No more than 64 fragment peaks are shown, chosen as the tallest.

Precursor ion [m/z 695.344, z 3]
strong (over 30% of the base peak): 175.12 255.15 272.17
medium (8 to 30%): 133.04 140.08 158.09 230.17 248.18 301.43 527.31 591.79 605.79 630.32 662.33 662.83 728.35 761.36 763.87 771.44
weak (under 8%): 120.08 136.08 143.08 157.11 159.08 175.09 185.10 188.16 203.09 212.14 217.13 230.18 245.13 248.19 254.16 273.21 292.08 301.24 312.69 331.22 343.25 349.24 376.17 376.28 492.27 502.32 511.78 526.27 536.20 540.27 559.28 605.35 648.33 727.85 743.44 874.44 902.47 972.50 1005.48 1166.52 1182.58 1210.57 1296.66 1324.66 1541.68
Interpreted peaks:
- 175.12: y(1)
- 272.17: y(2)
- 559.28: y(5)
- 630.32: y(6)
- 761.36: y(7)
- 874.44: y(8)
- 1005.48: y(9)
- 331.22: b(1)
- 540.27: b(7)^2+
- 1210.57: b(8)
- 605.79: b(8)^2+
- 662.33: b(9)^2+
- 727.85: b(10)^2+
- 157.11: y(1)-H2O
- 158.09: y(1)-NH3
- 254.16: y(2)-H2O
- 255.15: y(2)-NH3
- 527.31: b(3)-NH3
- 312.69: b(4)-NH3^2+
- 771.44: b(5)-NH3
- 902.47: b(6)-NH3
- 1182.58: a(8)
- 143.08: AA internal
- 159.08: AS internal
- 175.09: MA-CO internal
- 203.09: MA internal
- 217.13: PF-CO internal
- 245.13: PF internal
- 292.08: MC[+57.0215] internal
- 376.17: PFM internal
- 536.20: PFMC[+57.0215] internal
- 120.08: imm(F)
- 133.04: imm(C(cam))
- 230.17: tag ion
- 662.83: b(9)^2+ isotope
- 728.35: b(10)^2+ isotope
Sequence: [+229.1629]-TGRPFMC[+57.0215]MIMAASEPR [99%]
Chemical formula: C85[13C]4H147N24[15N]O24S4 | Calculated mass: 2083.0038 Da | Intensity explained: 73% | Bond coverage: 8 of 15 | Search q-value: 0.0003 | Measured neutral mass: 2083.010 Da

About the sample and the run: The specimen is from Mus musculus. Conditions of this sample: run type: fraction series; material: hippocampus; time: 12 months of age; extract: RIPA-insoluble fraction (8 M urea, 2% SDS); tmt mix: wild type and N40K transgenic; fraction: 29. Digest: trypsin. MS2 spectra: HCD, acquired on Q Exactive HF.